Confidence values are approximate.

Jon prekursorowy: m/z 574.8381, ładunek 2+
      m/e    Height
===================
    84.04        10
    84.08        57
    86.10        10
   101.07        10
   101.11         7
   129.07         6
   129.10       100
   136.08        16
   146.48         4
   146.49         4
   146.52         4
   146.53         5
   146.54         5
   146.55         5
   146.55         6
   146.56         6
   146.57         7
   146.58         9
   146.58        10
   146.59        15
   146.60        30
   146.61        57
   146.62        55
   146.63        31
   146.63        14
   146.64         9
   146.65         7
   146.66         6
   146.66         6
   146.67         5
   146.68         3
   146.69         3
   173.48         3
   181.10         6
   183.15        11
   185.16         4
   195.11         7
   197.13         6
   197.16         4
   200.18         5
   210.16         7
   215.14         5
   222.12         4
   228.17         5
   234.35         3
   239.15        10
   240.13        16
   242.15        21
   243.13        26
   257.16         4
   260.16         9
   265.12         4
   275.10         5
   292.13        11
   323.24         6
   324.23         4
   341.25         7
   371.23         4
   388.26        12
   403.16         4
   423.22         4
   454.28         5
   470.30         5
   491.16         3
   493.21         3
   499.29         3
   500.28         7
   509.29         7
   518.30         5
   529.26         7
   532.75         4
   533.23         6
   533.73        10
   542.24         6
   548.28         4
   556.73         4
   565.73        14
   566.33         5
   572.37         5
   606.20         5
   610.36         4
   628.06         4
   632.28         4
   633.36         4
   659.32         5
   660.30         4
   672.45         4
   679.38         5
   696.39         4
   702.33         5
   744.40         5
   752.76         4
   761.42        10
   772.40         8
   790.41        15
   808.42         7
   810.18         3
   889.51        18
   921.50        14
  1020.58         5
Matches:
1) KVIEYQKQL [99%]
Mods: none | Monoisotopic mass: 1147.6601 Da | Share of listed intensity explained: 34% | Bonds covered: 8 of 8 | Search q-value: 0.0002 | Protein: Leucine zipper putative tumor suppressor 3 (LZTS3, O60299) | Location: 611-619
Assignments: imm(K-NH3) = 84.08; y2-NH3 = 243.13; y2-H2O = 242.15; b7 = 889.51; imm(Y) = 136.08; y6-H2O = 790.41; y7 = 921.50; y3 = 388.26; imm(L/I) = 86.10; imm(E-H2O) = 84.04; b6 = 761.42; imm(Q) = 101.07; y2 = 260.16; a1 = 101.11; b8-H2O^2+ = 500.28; b8^2+ = 509.29; b2-H2O = 210.16; b3 = 341.25; y6 = 808.42; b3-H2O = 323.24; b2 = 228.17; y5 = 679.38; p-NH3^2+ = 566.33; a2 = 200.18; b6-NH3 = 744.40; y8 = 1020.58; b4 = 470.30; YQKQ internal = 548.28; b5 = 633.36; y3-NH3 = 371.23; b3-NH3 = 324.23; y4-NH3 = 499.29

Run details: The sample under study is from Homo sapiens. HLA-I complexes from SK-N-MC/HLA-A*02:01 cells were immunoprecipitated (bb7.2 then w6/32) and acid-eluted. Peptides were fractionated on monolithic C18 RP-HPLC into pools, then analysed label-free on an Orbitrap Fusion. Note that the peptides were measured with no protease digestion. Data were collected with HCD fragmentation on Orbitrap Fusion.